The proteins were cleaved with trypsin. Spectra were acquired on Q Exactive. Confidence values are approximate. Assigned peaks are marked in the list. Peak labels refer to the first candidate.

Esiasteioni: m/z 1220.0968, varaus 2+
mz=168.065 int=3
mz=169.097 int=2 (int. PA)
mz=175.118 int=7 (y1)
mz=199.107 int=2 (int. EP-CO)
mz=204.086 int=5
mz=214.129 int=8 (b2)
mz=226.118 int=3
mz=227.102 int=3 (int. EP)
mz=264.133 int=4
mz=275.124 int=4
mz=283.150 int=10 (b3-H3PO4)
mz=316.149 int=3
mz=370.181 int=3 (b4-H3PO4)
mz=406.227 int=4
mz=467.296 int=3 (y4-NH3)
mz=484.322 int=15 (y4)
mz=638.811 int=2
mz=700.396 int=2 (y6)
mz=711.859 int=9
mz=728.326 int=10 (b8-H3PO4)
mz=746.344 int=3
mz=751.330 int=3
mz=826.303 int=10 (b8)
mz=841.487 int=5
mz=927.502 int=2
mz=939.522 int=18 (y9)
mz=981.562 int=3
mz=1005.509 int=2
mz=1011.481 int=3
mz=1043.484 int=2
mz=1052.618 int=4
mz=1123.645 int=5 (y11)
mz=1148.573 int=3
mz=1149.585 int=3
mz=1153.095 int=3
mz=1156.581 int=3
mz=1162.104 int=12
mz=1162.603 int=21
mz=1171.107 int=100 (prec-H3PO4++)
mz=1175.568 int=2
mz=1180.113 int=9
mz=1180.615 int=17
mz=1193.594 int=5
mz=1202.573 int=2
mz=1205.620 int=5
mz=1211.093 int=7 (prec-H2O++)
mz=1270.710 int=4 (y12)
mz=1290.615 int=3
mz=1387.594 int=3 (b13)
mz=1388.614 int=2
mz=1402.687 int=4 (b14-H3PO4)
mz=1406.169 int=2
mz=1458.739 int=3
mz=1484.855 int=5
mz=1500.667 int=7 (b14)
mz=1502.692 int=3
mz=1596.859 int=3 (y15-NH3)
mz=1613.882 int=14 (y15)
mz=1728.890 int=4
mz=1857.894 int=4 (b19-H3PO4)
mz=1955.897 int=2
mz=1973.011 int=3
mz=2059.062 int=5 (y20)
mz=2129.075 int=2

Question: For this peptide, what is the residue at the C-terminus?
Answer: R, that is, arginine.

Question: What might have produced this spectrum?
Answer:
1. RGS[+79.9663]SGSVDETLFALPAASEPVIR (highly likely, 95%)

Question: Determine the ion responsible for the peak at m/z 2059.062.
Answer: m/z 2059.062: y20, the last 20 residues (SGSVDETLFALPAASEPVIR), charge 1+.

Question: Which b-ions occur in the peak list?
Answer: b2, b8, b13 and b14.